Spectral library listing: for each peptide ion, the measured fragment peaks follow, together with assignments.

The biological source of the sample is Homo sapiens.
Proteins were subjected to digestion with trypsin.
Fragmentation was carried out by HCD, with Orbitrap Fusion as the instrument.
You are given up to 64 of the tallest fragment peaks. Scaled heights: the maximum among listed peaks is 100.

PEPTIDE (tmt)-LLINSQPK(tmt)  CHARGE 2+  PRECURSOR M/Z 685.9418
120.080	13	?
173.148	3	?
175.118	4	?
175.155	4	?
176.158	5	?
186.152	3	?
186.267	2	?
188.158	6	?
226.254	5	?
226.286	7	?
230.169	100	whole tag
248.179	11	?
315.258	29	a1
316.197	2	?
319.205	3	?
342.252	3	?
343.253	56	b1
376.275	15	y1
428.339	7	a2
430.281	6	?
455.326	2	?
456.337	38	b2
458.280	34	y6++
473.327	81	y2
541.421	4	a3
543.357	3	?
569.421	17	b3
570.413	3	?
571.360	10	?
583.366	4	?
584.361	7	y3-NH3
601.380	4	y3
614.407	10	?
628.835	4	?
655.463	2	?
676.926	3	p-H2O++
677.423	8	p-NH3++
683.465	13	b4
688.419	12	y4
742.488	4	?
770.498	13	b5
785.426	4	y5-NH3
787.526	7	?
788.506	3	?
802.458	15	y5
803.451	6	?
813.425	2	?
870.565	8	?
880.530	6	b6-H2O
881.513	2	?
882.508	3	?
898.551	17	b6
899.537	5	?
915.546	13	y6
916.531	4	?
1013.620	2	?
1028.625	10	y7
1141.696	4	?
1195.683	3	?
1196.692	5	?
1197.712	4	?
1212.732	5	?
1213.744	19	?
1216.752	10	?
Confidence in the match: 0.99

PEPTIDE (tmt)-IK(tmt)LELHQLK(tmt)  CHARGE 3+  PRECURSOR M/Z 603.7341
120.080	31	?
136.076	14	?
158.092	9	?
173.149	5	?
175.118	20	?
175.156	6	?
188.159	7	?
200.139	7	?
226.256	6	?
226.286	5	?
228.134	6	?
230.169	100	whole tag
248.180	30	?
273.212	4	?
301.206	7	?
315.259	8	a1
329.238	5	?
341.217	5	?
343.252	9	b1
359.212	6	?
376.275	60	y1
415.290	7	?
433.295	6	?
457.822	5	?
471.309	4	?
471.821	14	b4++
475.342	5	?
489.360	20	y2
502.326	16	?
505.318	5	?
528.367	8	b5++
529.321	7	?
539.323	7	?
541.387	6	?
544.330	8	?
571.388	24	?
575.385	11	?
580.839	19	?
582.899	8	?
585.366	7	?
587.849	5	?
588.354	9	?
596.892	9	b6++
600.370	9	?
601.363	5	?
617.423	9	y3
660.925	6	b7++
661.412	5	?
681.406	8	?
692.337	11	?
699.420	6	?
700.387	5	?
754.471	8	y4
826.545	10	?
827.034	8	?
827.538	9	?
833.396	4	?
867.526	7	?
942.639	6	b4
1003.548	6	?
1005.551	7	?
1048.598	5	?
1049.586	8	?
1051.582	5	?
Confidence in the match: 0.99